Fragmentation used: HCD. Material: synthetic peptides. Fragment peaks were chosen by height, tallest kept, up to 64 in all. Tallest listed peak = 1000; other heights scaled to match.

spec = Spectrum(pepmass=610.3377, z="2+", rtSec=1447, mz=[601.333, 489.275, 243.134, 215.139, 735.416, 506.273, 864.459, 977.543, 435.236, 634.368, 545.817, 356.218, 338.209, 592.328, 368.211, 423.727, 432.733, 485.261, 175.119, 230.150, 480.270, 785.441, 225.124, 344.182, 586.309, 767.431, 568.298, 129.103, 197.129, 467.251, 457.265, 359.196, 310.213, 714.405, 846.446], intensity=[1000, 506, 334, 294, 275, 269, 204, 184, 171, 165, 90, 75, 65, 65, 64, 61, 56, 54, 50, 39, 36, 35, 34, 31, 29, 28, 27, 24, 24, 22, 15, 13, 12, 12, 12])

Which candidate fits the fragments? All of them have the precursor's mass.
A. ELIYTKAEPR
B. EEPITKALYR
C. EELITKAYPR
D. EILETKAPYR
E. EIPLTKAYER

Result: D, EILETKAPYR.

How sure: almost certain, 99%
Interpreted peaks: y1 +R = 175.119, y3 +PY = 435.236, y4 +A = 506.273, y5 +K = 634.368, y6 +T = 735.416, y6++ = 368.211, y7 +E = 864.459, y7++ = 432.733, y8 +L = 977.543, y8++ = 489.275, y9++ +I = 545.817, b2 +EI = 243.134, b3 +L = 356.218, b4 +E = 485.261, b5 +T = 586.309, b6 +K = 714.405, b7 +A = 785.441, y7-H2O = 846.446, y7-H2O++ = 423.727, y8-H2O++ = 480.270, b2-H2O = 225.124, b3-H2O = 338.209, b4-H2O = 467.251, b5-H2O = 568.298, b7-H2O = 767.431, a2 = 215.139, a4 = 457.265, precursor-H2O++ = 601.333, internal TK = 230.150, internal LET = 344.182, internal ETK = 359.196